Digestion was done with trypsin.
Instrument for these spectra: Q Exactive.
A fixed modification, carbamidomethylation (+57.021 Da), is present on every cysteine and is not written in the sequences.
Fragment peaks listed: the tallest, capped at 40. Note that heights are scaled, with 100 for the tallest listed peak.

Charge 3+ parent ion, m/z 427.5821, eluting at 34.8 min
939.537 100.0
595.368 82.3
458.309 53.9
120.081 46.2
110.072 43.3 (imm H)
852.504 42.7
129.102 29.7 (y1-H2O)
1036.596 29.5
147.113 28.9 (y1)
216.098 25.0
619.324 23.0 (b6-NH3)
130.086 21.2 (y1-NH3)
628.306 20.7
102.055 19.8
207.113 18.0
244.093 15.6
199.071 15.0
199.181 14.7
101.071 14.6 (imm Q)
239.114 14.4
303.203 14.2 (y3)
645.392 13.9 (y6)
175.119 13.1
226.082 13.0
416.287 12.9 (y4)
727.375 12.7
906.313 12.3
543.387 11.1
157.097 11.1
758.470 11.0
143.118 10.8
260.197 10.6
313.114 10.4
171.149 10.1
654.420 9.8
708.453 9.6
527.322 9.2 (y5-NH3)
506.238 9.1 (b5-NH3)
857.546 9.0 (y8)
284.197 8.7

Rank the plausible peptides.
1. ANTHVLTQLGVK | 99%
Probably co-isolated: NEPSGSLHGILR, charge 3, m/z 427.23; its peaks: y1 at 175.119; b2 at 244.093; y4 at 458.309; y5 at 595.368; y6 at 708.453; y8 at 852.504; y9 at 939.537; y10 at 1036.596